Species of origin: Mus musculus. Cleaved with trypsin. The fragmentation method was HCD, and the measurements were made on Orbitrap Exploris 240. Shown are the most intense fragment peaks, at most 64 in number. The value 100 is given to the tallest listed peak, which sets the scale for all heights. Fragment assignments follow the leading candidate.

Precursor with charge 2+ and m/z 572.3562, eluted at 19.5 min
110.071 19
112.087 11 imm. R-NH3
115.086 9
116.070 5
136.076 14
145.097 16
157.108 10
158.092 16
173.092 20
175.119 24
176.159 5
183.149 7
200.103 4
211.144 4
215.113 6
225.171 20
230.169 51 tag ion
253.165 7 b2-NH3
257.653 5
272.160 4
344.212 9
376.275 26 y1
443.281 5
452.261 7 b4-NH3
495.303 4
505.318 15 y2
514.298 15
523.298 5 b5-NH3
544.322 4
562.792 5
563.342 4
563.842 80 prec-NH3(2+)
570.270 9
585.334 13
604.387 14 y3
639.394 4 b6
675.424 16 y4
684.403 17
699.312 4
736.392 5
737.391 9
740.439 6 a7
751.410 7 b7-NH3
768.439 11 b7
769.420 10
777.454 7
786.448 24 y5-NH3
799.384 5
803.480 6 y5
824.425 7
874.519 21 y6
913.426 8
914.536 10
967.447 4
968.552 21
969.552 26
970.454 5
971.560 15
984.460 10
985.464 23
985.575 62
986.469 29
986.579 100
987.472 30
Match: RIAQAVEK(tmt)
Confidence: 99%
Theoretical neutral mass: 1142.6974 Da
Explained intensity: 32%
Cleavages seen: 6 of 7
Species: Mus musculus